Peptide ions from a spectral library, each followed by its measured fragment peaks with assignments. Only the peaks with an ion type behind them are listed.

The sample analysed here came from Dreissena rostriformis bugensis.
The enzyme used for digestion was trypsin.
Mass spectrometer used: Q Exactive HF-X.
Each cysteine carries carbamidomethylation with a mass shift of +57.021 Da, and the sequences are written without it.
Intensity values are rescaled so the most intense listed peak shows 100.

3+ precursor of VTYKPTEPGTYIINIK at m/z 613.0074
<pre>
102.0553;12% "imm. E"
129.1022;100% "y1-H2O"
130.0864;15% "y1-NH3"
136.0756;64% "imm. Y"
147.1127;27% "y1"
155.0813;17% "int. PG"
173.1284;46% "a2"
181.0967;13% "int. PT-H2O"
183.1126;7% "b2-H2O"
199.1079;9% "int. PT"
200.1393;10% "int. IN-CO"
201.1233;38% "b2"
228.1341;26% "int. IN"
237.1232;23% "int. TY-CO"
238.1187;8% "int. PGT-H2O"
249.1592;10% "int. YI-CO"
256.1283;13% "int. PGT"
260.1968;15% "y2"
265.1178;9% "int. TY"
277.1557;8% "int. YI"
292.1652;27% "int. YK"
310.1397;19% "int. PTE-H2O"
328.1497;26% "int. PTE"
341.2179;20% "int. IIN"
346.1757;11% "b3-H2O"
357.2096;9% "y3-NH3"
374.2395;35% "y3"
393.2122;7% "int. TYK"
419.1915;8% "int. PGTY"
456.2452;15% "int. KPTE"
487.3235;48% "y4"
500.7956;20% "y9-H2O++"
504.2813;8% "int. YIIN"
509.7998;16% "y9++"
532.2776;8% "int. PGTYI"
600.4083;44% "y5"
619.3074;11% "b11++"
672.3685;9% "b6-H2O"
763.4716;31% "y6"
801.4144;8% "b7-H2O"
819.4190;34% "b7"
864.5138;11% "y7"
903.5325;10% "y8-H2O"
921.5363;22% "y8"
1000.5778;16% "y9-H2O"
1018.5928;19% "y9"
1327.7200;10% "y12-H2O"
1345.7375;8% "y12"
</pre>
Conf.: high

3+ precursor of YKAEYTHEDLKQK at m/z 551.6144
<pre>
101.0713;3% "imm. Q"
110.0716;30% "imm. H"
129.1023;100% "y1-H2O"
130.0860;6% "y1-NH3"
136.0757;27% "imm. Y"
147.1125;12% "y1"
257.1604;4% "y2-H2O"
258.1454;7% "y2-NH3"
275.1710;5% "y2"
292.1655;5% "b2"
403.2653;3% "y3"
449.2429;4% "y7++"
516.3512;4% "y4"
581.2989;5% "y9++"
672.3307;4% "y11-H2O++"
681.3366;16% "y11++"
745.3796;3% "y12++"
760.4218;3% "y6"
897.4813;4% "y7"
</pre>
Conf.: high